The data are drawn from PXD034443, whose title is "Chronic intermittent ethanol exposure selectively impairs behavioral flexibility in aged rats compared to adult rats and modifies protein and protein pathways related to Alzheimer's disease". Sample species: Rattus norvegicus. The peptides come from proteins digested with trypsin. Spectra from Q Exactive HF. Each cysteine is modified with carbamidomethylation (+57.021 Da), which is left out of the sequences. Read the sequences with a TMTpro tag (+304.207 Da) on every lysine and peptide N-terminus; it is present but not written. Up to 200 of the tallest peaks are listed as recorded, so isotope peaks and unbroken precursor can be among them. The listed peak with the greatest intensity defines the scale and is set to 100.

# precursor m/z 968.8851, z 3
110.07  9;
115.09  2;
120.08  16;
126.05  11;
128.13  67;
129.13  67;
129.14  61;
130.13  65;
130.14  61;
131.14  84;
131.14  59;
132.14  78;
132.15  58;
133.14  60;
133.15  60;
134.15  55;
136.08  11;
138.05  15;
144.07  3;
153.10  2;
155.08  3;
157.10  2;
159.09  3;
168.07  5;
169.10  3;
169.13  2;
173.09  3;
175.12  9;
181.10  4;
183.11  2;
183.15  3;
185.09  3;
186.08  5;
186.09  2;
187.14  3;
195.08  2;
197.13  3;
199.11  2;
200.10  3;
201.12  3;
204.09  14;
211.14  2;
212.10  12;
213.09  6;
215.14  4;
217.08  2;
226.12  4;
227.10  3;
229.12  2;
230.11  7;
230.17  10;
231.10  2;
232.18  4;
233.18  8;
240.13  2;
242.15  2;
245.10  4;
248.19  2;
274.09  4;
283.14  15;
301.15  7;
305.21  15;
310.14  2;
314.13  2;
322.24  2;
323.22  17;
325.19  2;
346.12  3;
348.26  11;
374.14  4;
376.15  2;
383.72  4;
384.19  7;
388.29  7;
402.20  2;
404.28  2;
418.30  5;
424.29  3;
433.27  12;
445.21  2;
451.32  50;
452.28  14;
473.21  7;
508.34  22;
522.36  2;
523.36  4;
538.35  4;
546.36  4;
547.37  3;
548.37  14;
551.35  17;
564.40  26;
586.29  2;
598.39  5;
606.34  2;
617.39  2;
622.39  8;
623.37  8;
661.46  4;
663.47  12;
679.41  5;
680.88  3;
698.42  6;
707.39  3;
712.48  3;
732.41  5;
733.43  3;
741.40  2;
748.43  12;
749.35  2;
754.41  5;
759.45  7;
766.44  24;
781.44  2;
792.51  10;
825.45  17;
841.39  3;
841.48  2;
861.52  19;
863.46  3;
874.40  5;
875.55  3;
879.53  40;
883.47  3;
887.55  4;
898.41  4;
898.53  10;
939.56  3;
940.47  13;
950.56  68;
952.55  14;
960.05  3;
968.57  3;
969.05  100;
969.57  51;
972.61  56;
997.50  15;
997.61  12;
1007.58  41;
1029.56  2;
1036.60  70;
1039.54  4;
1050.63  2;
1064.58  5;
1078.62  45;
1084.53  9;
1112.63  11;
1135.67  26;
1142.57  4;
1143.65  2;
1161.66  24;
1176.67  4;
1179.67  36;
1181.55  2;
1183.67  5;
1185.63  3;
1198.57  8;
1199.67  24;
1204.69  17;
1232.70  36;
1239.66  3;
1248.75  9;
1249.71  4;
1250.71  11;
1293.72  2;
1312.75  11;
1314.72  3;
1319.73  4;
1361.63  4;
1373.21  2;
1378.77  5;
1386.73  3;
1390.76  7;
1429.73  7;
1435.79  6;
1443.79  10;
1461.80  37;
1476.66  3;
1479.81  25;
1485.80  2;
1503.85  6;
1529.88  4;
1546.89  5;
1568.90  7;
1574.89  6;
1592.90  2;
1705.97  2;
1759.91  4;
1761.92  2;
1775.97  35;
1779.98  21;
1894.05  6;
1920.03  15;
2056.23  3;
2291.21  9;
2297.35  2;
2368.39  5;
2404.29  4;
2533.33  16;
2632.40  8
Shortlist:
- FVAGSLAGATAQTIIYPM[Oxidation]EVLK | almost certain
Mods: oxidation on M18
Chemical formula: C121[13C]14H220N26[15N]4O37S
Monoisotopic mass: 2903.6327 Da
Mass error: +0.2 ppm
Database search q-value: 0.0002
Protein match: Mitochondrial adenyl nucleotide antiporter SLC25A23 (Slc25a23, M0R4V4)
Residues: 282-303
Species: Rattus norvegicus
Order not fixed by the main ion series: none
Fragment matches:
ion	m/z
immonium F	120.08
tag reporter	128.13
tag reporter	129.13
tag reporter	129.14
tag reporter	130.13
tag reporter	130.14
tag reporter	131.14
tag reporter	131.14
tag reporter	132.14
tag reporter	132.15
tag reporter	133.14
tag reporter	133.15
tag reporter	134.15
immonium Y	136.08
int AT-H2O	155.08
int AT	173.09
int SL-H2O	183.11
int TI-CO	187.14
int TI-H2O	197.13
int AQ	200.10
int SL	201.12
int QT-H2O	212.10
int TI	215.14
int EV	229.12
int QT	230.11
int LAG	242.15
int PM[Oxidation]	245.10
int TAQ-H2O	283.14
int TAQ	301.15
intact tag	305.21
int PM[Oxidation]E	374.14
int M[Oxidation]EV	376.15
int TAQT	402.20
a1	424.29
y1	451.32
b1	452.28
int PM[Oxidation]EV	473.21
a2	523.36
b2	551.35
y2	564.40
int PM[Oxidation]EVL	586.29
b3	622.39
y3	663.47
b4	679.41
b5-H2O	748.43
b5	766.44
y4	792.51
b6-H2O	861.52
y5-CH4SO	875.55
b6	879.53
y5	939.56
b7	950.56
y6-CH4SO	972.61
b8	1007.58
y6	1036.60
a9	1050.63
b9	1078.62
y7-CH4SO	1135.67
b10-H2O	1161.66
b10	1179.67
y7	1199.67
b11-H2O	1232.70
y8-CH4SO	1248.75
b11	1250.71
y8	1312.75
b12	1378.77
b13-H2O	1461.80
b13	1479.81
b14-H2O	1574.89
b14	1592.90
b15	1705.97